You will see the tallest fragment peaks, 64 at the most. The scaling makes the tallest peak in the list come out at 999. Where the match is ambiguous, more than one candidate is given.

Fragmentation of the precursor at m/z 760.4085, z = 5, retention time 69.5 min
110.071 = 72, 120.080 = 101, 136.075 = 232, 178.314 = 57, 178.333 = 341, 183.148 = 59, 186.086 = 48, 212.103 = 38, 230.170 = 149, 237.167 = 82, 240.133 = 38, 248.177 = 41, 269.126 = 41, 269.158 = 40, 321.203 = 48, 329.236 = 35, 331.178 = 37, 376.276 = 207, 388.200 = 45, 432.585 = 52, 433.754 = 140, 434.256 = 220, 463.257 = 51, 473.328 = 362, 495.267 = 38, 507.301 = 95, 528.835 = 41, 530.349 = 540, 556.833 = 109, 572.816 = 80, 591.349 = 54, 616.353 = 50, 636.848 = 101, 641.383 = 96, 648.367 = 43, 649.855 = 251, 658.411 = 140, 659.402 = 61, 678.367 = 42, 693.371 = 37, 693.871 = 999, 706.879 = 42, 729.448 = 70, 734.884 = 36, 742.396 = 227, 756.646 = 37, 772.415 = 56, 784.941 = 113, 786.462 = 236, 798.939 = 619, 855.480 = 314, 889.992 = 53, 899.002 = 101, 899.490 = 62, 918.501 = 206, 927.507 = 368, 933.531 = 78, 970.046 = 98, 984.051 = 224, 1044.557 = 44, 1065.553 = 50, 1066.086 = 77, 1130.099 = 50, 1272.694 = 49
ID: RK[TMT6plex]ELEQVC[Carbamidomethyl]NPIISGLYQGAGGPGPGGFGAQGPK[TMT6plex]
ID confidence: confident, 99%
Mods: a TMT 6/10/11-plex tag on K2, carbamidomethylation on C8 and a TMT 6/10/11-plex tag on K33 | Chemical formula: C162[13C]8H271N45[15N]2O49S | Calculated monoisotopic mass: 3797.0089 Da | Explained intensity: 75% | Bond coverage: 22 of 32 | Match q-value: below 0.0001 | Protein match: Heat shock 70 kDa protein 1A (HSPA1A, P0DMV8) | Taxon: Homo sapiens
Peaks accounted for:
376.276	y1 +K[TMT6plex]
473.328	y2 +P
237.167	y2^2
530.349	y3 +G
658.411	y4 +Q
729.448	y5 +A
786.462	y6 +G
933.531	y7 +F
572.816	y10^2 +PGG
649.855	y12^2 +PG
678.367	y13^2 +G
706.879	y14^2 +G
507.301	b6^2
556.833	b7^2 +V
1272.694	b8 +C[Carbamidomethyl]
636.848	b8^2
693.871	b9^2 +N
742.396	b10^2 +P
495.267	b10^3
798.939	b11^2 +I
855.480	b12^2 +I
899.002	b13^2 +S
927.507	b14^2 +G
984.051	b15^2 +L
772.415	b18^3 +YQG
641.383	y4-17
889.992	b13-18^2
918.501	b14-18^2
186.086	internal-QG
212.103	internal-NP
269.126	internal-GGPG
120.080	immonium F
136.075	immonium Y
230.170	whole tag

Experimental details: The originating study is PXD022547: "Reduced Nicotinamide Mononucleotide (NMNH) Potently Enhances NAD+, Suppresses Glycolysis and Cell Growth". Species of origin: Homo sapiens. Conditions of this sample: material: cultured cells. The digestion used trypsin. Precursors were fragmented using HCD; instrument: Orbitrap Fusion Lumos.